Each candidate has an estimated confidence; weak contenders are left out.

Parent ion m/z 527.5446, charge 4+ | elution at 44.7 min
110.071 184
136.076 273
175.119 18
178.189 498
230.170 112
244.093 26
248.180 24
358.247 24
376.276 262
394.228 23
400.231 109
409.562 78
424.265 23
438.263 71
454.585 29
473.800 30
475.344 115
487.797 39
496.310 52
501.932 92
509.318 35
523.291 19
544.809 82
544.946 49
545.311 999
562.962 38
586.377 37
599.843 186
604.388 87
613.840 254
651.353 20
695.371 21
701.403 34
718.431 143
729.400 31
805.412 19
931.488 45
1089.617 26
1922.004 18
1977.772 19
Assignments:
  376.28 y1
  475.34 y2
  604.39 y3
  718.43 y4
  358.25 b2 2+
  438.26 b3 2+
  487.80 b4 2+
  1089.62 b5
  545.31 b5 2+
  613.84 b6 2+
  409.56 b6 3+
  695.37 b7 2+
  501.93 b8 3+
  544.95 b9 3+
  586.38 y3-H2O
  701.40 y4-NH3
  523.29 prec-NH3 4+
  244.09 internal-NE
  110.07 imm(H)
  136.08 imm(Y)
  230.17 tag ion
Peptide call: [+229.1629]-K[+229.1629]QC[+57.0215]VDHYNEVK[+229.1629] (99%)
Chemical formula: C84[13C]12H154N21[15N]3O26S | Precursor mass error: -0.4 ppm | Explained intensity: 69% | From protein: NADH dehydrogenase [ubiquinone] 1 alpha subcomplex subunit 10, mitochondrial (NDUFA10, O95299) | Organism: Homo sapiens | Residues whose order the peaks leave open: K1-Q2

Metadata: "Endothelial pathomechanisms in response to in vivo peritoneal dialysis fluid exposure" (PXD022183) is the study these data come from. Derived from Homo sapiens. The protease used was trypsin. Spectra were acquired by HCD fragmentation; the instrument was Q Exactive.